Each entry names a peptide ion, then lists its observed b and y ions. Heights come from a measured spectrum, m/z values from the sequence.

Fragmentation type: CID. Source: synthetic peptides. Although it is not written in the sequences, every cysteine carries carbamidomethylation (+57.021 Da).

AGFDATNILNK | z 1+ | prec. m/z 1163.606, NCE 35
374.240: 5 = y3 / 391.161: 4 = b4 / 462.198: 3 = b5 / 487.324: 11 = y4 / 563.246: 4 = b6 / 601.367: 19 = y5 / 677.289: 9 = b7 / 702.414: 20 = y6
773.452: 100 = y7 / 790.373: 59 = b8 / 888.479: 11 = y8 / 903.457: 32 = b9 / 1017.500: 14 = b10 / 1035.547: 12 = y9 / 1092.568: 3 = y10

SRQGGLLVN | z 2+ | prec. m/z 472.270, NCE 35
133.061: 2 = y1 / 215.114: 4 = b4 2+ / 232.129: 25 = y2 / 244.140: 5 = b2 / 345.213: 13 = y3 / 356.709: 10 = b7 2+ / 372.199: 2 = b3 / 406.243: 100 = b8 2+
428.754: 3 = y8 2+ / 429.220: 2 = b4 / 458.297: 2 = y4 / 486.242: 2 = b5 / 515.319: 1 = y5 / 572.340: 1 = y6 / 599.326: 22 = b6 / 700.399: 5 = y7
712.410: 53 = b7 / 811.478: 99 = b8

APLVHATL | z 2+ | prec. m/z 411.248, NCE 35
132.102: 7 = y1 / 169.097: 12 = b2 / 233.150: 8 = y2 / 282.181: 7 = b3 / 304.187: 3 = y3 / 327.203: 12 = y6 2+ / 345.700: 38 = b7 2+ / 375.729: 100 = y7 2+
381.250: 5 = b4 / 441.246: 8 = y4 / 518.309: 9 = b5 / 540.314: 13 = y5 / 589.346: 9 = b6 / 653.398: 37 = y6 / 690.393: 23 = b7 / 750.451: 5 = y7

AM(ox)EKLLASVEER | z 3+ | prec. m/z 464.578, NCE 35
175.119: 2 = y1 / 217.106: 1 = y3 2+ / 219.080: 7 = b2 / 266.640: 7 = y4 2+ / 304.162: 12 = y2 / 310.156: 16 = y5 2+ / 345.674: 12 = y6 2+ / 348.122: 1 = b3
351.696: 19 = b6 2+ / 387.215: 20 = b7 2+ / 402.217: 3 = y7 2+ / 430.731: 14 = b8 2+ / 433.204: 58 = y3 / 458.759: 100 = y8 2+ / 476.217: 1 = b4 / 480.265: 9 = b9 2+
522.806: 3 = y9 2+ / 532.273: 19 = y4 / 544.786: 5 = b10 2+ / 587.327: 15 = y10 2+ / 589.301: 9 = b5 / 609.308: 2 = b11 2+ / 619.305: 36 = y5 / 660.845: 5 = y11 2+
690.342: 16 = y6 / 702.385: 23 = b6 / 773.423: 16 = b7 / 860.455: 6 = b8

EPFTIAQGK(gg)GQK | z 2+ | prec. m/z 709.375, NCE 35
275.171: 2 = y2 / 332.193: 17 = y3 / 374.171: 1 = b3 / 415.728: 2 = y7 2+ / 472.270: 2 = y8 2+ / 475.219: 2 = b4 / 522.793: 22 = y9 2+ / 543.783: 3 = b9 2+
572.293: 2 = b10 2+ / 574.331: 8 = y4 / 588.303: 8 = b5 / 596.328: 34 = y10 2+ / 631.352: 49 = y5 / 636.323: 1 = b11 2+ / 644.854: 12 = y11 2+ / 659.340: 5 = b6
759.411: 31 = y6 / 787.398: 6 = b7 / 830.448: 100 = y7 / 844.420: 1 = b8 / 943.532: 18 = y8 / 1044.580: 6 = y9 / 1086.558: 3 = b9 / 1143.579: 5 = b10
1191.648: 2 = y10 / 1271.638: 3 = b11

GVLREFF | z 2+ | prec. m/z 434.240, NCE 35
157.097: 18 = b2 / 166.086: 52 = y1 / 270.181: 9 = b3 / 299.653: 3 = y4 2+ / 313.155: 11 = y2 / 351.700: 15 = b6 2+ / 356.195: 11 = y5 2+ / 405.729: 11 = y6 2+
426.282: 9 = b4 / 555.325: 12 = b5 / 598.298: 18 = y4 / 702.393: 100 = b6 / 711.382: 87 = y5

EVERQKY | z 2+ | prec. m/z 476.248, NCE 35
182.081: 99 = y1 / 229.118: 6 = b2 / 257.635: 2 = b4 2+ / 297.672: 12 = y4 2+ / 310.176: 16 = y2 / 321.664: 3 = b5 2+ / 358.161: 6 = b3 / 362.193: 17 = y5 2+
385.711: 100 = b6 2+ / 411.727: 48 = y6 2+ / 438.235: 26 = y3 / 514.262: 12 = b4 / 594.336: 28 = y4 / 642.321: 22 = b5 / 723.378: 30 = y5 / 770.416: 71 = b6

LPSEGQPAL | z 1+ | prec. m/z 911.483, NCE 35
300.192: 9 = y3 / 427.219: 5 = b4 / 428.250: 5 = y4 / 484.240: 2 = b5 / 612.299: 100 = b6 / 614.314: 2 = y6 / 701.346: 5 = y7 / 709.352: 4 = b7
780.389: 26 = b8 / 798.399: 13 = y8

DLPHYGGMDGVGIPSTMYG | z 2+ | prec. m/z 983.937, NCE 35
370.143: 1 = y3 / 471.191: 1 = y4 / 626.293: 1 = b5 / 655.276: 81 = y6 / 656.803: 6 = b13 2+ / 683.315: 1 = b6 / 740.336: 2 = b7 / 768.360: 3 = y7
799.369: 3 = b16 2+ / 825.381: 9 = y8 / 864.890: 17 = b17 2+ / 869.882: 14 = y17 2+ / 871.377: 5 = b8 / 924.450: 2 = y9 / 926.424: 3 = y18 2+ / 946.421: 29 = b18 2+
1043.425: 2 = b10 / 1096.498: 1 = y11 / 1142.494: 19 = b11 / 1199.515: 4 = b12 / 1284.560: 2 = y13 / 1312.599: 100 = b13 / 1496.684: 1 = b15 / 1597.732: 2 = b16

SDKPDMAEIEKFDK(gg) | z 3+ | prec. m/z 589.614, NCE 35
203.066: 3 = b2 / 261.156: 37 = y1 / 262.129: 5 = y3 2+ / 272.124: 1 = b5 2+ / 326.177: 1 = y4 2+ / 331.161: 7 = b3 / 337.644: 1 = b6 2+ / 373.163: 7 = b7 2+
376.183: 9 = y2 / 390.698: 7 = y5 2+ / 428.214: 5 = b4 / 437.684: 24 = b8 2+ / 447.240: 33 = y6 2+ / 494.226: 11 = b9 2+ / 511.761: 10 = y7 2+ / 523.251: 22 = y3
543.241: 16 = b5 / 547.280: 7 = y8 2+ / 558.747: 12 = b10 2+ / 612.800: 3 = y9 2+ / 622.795: 7 = b11 2+ / 651.346: 31 = y4 / 670.314: 3 = y10 2+ / 674.281: 20 = b6
696.329: 20 = b12 2+ / 718.840: 23 = y11 2+ / 745.319: 35 = b7 / 753.843: 100 = b13 2+ / 780.389: 69 = y5 / 782.887: 12 = y12 2+ / 840.401: 2 = y13 2+ / 874.361: 66 = b8
893.473: 28 = y6 / 987.445: 8 = b9 / 1022.515: 7 = y7 / 1116.488: 7 = b10

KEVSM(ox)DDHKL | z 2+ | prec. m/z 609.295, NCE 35
260.197: 7 = y2 / 397.256: 29 = y3 / 431.192: 2 = y7 2+ / 480.726: 3 = y8 2+ / 512.283: 26 = y4 / 543.748: 100 = b9 2+ / 545.248: 19 = y9 2+ / 591.281: 83 = b5
627.310: 5 = y5 / 706.308: 10 = b6 / 821.335: 31 = b7 / 861.377: 5 = y7 / 958.393: 10 = b8 / 960.445: 3 = y8 / 1089.488: 5 = y9

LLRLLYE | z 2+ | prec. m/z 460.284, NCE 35
148.060: 25 = y1 / 227.175: 12 = b2 / 305.226: 1 = b5 2+ / 311.124: 100 = y2 / 347.200: 1 = y5 2+ / 383.277: 13 = b3 / 386.758: 17 = b6 2+ / 424.208: 6 = y3
496.361: 6 = b4 / 537.292: 7 = y4 / 609.445: 97 = b5 / 693.393: 30 = y5 / 772.508: 82 = b6 / 806.477: 3 = y6

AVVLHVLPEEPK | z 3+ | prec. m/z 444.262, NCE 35
171.113: 6 = b2 / 300.155: 3 = y5 2+ / 366.742: 5 = b7 2+ / 474.761: 1 = y8 2+ / 531.303: 5 = y9 2+ / 580.837: 100 = y10 2+ / 599.304: 12 = y5 / 619.393: 1 = b6
630.372: 2 = y11 2+ / 732.477: 1 = b7